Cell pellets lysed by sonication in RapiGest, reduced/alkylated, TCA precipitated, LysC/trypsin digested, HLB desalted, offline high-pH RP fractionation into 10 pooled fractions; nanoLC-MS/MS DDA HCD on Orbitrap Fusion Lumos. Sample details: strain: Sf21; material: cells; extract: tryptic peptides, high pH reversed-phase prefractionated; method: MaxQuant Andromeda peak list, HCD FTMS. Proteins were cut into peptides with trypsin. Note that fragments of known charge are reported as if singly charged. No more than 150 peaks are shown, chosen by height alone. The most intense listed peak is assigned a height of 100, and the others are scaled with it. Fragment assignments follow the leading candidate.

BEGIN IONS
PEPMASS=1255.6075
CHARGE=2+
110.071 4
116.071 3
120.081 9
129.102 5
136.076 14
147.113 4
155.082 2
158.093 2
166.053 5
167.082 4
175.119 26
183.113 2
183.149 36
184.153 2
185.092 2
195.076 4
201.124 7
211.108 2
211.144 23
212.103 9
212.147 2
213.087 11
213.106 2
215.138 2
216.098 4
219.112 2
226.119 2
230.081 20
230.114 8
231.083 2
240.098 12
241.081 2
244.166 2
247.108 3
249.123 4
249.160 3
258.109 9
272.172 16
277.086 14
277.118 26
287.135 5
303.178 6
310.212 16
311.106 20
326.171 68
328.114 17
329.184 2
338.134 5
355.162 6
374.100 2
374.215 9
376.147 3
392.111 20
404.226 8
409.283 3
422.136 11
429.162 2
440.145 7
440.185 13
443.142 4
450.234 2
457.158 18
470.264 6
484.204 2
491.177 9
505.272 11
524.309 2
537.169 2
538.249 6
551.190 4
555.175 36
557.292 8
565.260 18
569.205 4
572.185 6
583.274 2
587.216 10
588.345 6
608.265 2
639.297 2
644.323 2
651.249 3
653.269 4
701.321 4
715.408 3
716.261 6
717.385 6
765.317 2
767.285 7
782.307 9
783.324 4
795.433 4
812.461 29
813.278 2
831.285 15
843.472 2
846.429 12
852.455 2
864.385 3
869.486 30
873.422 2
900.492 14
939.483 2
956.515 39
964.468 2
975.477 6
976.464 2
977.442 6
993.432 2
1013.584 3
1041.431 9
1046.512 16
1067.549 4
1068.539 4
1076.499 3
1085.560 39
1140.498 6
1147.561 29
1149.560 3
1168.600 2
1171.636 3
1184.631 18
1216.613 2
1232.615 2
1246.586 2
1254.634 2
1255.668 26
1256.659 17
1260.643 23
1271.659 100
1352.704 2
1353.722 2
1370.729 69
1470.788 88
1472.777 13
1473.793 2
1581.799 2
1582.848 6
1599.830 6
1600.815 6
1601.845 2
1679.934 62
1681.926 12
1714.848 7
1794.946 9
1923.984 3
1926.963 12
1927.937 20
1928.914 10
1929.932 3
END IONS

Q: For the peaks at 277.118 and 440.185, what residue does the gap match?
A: Delta = 163.067; match: tyrosine (Y) (residue mass 163.063).

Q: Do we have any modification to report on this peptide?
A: Yes, it is modified: oxidation on M4.

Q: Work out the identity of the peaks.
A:
175.12,y1
303.18,y2
404.23,y3
505.27,y4
715.41,y6
812.46,y7
869.49,y8
956.52,y9
1085.56,y10
1184.63,y11
1271.66,y12
1370.73,y13
1679.93,y16
1794.95,y17
1923.98,y18
277.12,b2
440.19,b3
587.22,b4
716.26,b5
831.29,b6
1041.43,b8
1140.50,b9
158.09,y1-NH3
795.43,y7-NH3
852.46,y8-NH3
939.48,y9-NH3
1067.55,y10-H2O
1068.54,y10-NH3
1352.70,y13-H2O
569.21,b4-H2O
767.29,b6-CH4SO
813.28,b6-H2O
1076.50,b9-CH4SO
249.12,a2
155.08,int. GP
183.15,int. PI-CO
185.09,int. DP-CO
211.14,int. PI
212.10,int. TQ-H2O
213.09,int. DP
215.14,int. LT
230.11,int. TQ
277.09,int. M[Oxidation]E
310.21,int. PIV
311.11,int. YM[Oxidation]
326.17,int. DPI
374.10,int. M[Oxidation]ED-H2O
392.11,int. M[Oxidation]ED
409.28,int. PIVV
555.18,int. YM[Oxidation]ED
120.08,immonium F
136.08,immonium Y
184.15,int. PI-CO M+1
212.15,int. PI M+1
213.11,int. TQ-H2O M+1

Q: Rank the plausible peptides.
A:
1. FEYM[Oxidation]EDPIVVSVESGPPLTTQR	99%